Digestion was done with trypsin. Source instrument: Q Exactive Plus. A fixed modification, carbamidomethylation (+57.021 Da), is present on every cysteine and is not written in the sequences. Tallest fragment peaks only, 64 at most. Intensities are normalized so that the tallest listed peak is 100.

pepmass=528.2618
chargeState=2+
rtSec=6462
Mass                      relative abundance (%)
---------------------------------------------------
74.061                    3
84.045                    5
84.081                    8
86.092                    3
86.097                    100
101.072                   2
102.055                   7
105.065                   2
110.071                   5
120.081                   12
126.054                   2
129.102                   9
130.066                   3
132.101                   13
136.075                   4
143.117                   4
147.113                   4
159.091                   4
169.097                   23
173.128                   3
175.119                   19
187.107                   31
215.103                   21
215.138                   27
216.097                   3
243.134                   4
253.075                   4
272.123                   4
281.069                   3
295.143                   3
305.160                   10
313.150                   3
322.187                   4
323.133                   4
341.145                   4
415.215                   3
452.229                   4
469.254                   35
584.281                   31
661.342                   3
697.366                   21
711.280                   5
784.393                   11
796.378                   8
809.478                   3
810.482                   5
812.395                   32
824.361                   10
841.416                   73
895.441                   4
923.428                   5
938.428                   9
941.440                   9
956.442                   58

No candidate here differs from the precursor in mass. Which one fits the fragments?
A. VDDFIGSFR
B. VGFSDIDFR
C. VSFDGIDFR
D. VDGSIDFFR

Which one? D, VDGSIDFFR. The counts of b and y ions that match are 5 for A, 3 for B, 4 for C and 10 for D.

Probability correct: 99%
What each peak is: 86.097 = imm(L/I) | 120.081 = imm(F) | 175.119 = y1 | 187.107 = a2 | 215.103 = b2 | 272.123 = b3 | 295.143 = int FF | 305.160 = y2-NH3 | 322.187 = y2 | 341.145 = b4-H2O | 452.229 = y3-NH3 | 469.254 = y3 | 584.281 = y4 | 697.366 = y5 | 784.393 = y6 | 841.416 = y7 | 938.428 = y8-H2O | 956.442 = y8